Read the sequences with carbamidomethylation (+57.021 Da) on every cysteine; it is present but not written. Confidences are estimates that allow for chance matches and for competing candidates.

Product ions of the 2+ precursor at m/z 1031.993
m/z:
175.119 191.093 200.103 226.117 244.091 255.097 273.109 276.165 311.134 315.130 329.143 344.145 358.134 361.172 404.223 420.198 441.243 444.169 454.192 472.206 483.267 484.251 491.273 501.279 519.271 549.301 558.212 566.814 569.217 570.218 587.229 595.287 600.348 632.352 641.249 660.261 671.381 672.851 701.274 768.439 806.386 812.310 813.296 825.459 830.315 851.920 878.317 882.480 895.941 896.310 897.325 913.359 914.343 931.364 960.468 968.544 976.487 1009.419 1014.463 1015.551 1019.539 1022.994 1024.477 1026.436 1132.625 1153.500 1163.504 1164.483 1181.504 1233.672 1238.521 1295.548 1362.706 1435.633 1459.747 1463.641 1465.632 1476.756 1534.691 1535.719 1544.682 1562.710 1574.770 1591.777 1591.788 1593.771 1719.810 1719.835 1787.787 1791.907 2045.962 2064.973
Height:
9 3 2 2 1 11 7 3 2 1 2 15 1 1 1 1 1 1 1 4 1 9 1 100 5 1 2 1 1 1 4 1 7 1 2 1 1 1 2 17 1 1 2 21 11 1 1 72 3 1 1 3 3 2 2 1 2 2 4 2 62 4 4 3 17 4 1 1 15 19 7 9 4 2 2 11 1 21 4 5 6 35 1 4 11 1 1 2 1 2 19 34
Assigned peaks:
* 175.119 = y1
* 276.165 = y2
* 404.223 = y3
* 501.279 = y4
* 600.348 = y5
* 671.381 = y6
* 768.439 = y7
* 825.459 = y8
* 882.480 = y9
* 1019.539 = y10
* 1132.625 = y11
* 566.814 = y11^2
* 1233.672 = y12
* 1362.706 = y13
* 1476.756 = y14
* 1591.777 = y15
* 1719.835 = y16
* 895.941 = y17^2
* 960.468 = y18^2
* 273.109 = b2
* 344.145 = b3
* 472.206 = b4
* 587.229 = b5
* 701.274 = b6
* 830.315 = b7
* 931.364 = b8
* 1181.504 = b10
* 1238.521 = b11
* 1295.548 = b12
* 1463.641 = b14
* 1562.710 = b15
* 483.267 = y4-H2O
* 484.251 = y4-NH3
* 672.851 = y13-H2O^2
* 1574.770 = y15-NH3
* 851.920 = y16-NH3^2
* 255.097 = b2-H2O
* 454.192 = b4-H2O
* 569.217 = b5-H2O
* 812.310 = b7-H2O
* 813.296 = b7-NH3
* 913.359 = b8-H2O
* 914.343 = b8-NH3
* 1026.436 = b9-H2O
* 1163.504 = b10-H2O
* 1164.483 = b10-NH3
* 1544.682 = b15-H2O
* 1022.994 = p-H2O^2
* 200.103 = int AQ
* 226.117 = int PQ
* 244.091 = int QD
* 311.134 = int EAQ-H2O
* 315.130 = int AQD
* 329.143 = int EAQ
* 358.134 = int QDN
* 444.169 = int EAQD
Peptide call: [+42.0106]-TEAQDNETLHGGPAVPQTR, 99%
Mods: acetylation on the N-terminus | Molecular formula: C85H135N27O33 | Theoretical neutral mass: 2061.9716 Da | Matched intensity: 81% | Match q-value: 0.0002 | From protein: Arginine repressor (argR, A0ABY3ZCD3) | Precursor neutral mass: 2061.971 Da

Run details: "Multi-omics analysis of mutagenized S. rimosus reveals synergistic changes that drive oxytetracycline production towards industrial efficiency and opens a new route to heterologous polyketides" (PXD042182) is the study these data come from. The sample comes from Streptomyces rimosus subsp. rimosus. Multi-omics comparison of wild-type Streptomyces rimosus with a classical-mutagenesis oxytetracycline hyperproducer, and a derivative in which the oxytetracycline cluster was deleted, grown in mannitol minimal medium. Label-free proteomes were taken during the oxytetracycline production phase (24 h) in biological triplicates. The runs here are MaxQuant peak-list partitions that each contain spectra from all samples. Enzyme: trypsin. Instrument | Q Exactive HF. Where isotope peaks gave a fragment's charge, it was converted to its singly charged m/z.